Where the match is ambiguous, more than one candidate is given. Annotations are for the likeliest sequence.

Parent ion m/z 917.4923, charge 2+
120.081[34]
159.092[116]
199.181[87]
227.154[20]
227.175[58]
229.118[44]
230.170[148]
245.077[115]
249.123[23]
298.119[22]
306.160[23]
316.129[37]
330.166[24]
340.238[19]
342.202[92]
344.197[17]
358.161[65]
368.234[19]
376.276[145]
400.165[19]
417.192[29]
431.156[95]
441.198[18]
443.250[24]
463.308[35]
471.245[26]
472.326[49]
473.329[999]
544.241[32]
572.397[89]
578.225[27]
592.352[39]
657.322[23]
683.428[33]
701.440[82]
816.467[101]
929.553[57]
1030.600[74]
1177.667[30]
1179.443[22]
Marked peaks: y1 +K(+229.16) at 376.28, y2 +P at 473.33, y3 +V at 572.40, y4 +E at 701.44, y5 +D at 816.47, y6 +L at 929.55, y7 +T at 1030.60, y8 +F at 1177.67, b2 +LL at 227.18, b3 +D at 342.20, b4 +E at 471.25, b5 +W at 657.32, y4-H2O at 683.43, a2 at 199.18, a4 at 443.25, int(LD) at 229.12, int(DE) at 245.08, int(FT) at 249.12, int(EW-H2O) at 298.12, int(EW) at 316.13, int(TLD) at 330.17, int(LDE) at 358.16, int(DEW) at 431.16, int(DEVP) at 441.20, int(LDEW) at 544.24, int(DEWF) at 578.23, imm. F at 120.08, imm. W at 159.09, cleaved tag at 230.17
Peptide: LLDEWFTLDEVPK(+229.16)
Est. probability: 0.99
Modified residues: a TMT 6/10/11-plex tag on K13 | Theoretical neutral mass: 1832.9763 Da | Matched intensity: 90% | Backbone bonds with an ion: 11 of 12 | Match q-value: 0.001 | Protein's organism: Homo sapiens | Measured neutral mass: 1832.970 Da | Order not shown by the fragments: none

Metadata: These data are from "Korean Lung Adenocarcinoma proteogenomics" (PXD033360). The origin of the sample is Homo sapiens. The sample: material: lung tissue; clinical group: never-smoker lung adenocarcinoma without EGFR or ALK alteration; extract: tryptic peptides, high-pH reversed-phase fraction, global proteome; fraction: 12. Proteins were proteolysed with trypsin. The mass spectrometer used was Q Exactive, with HCD as the fragmentation method.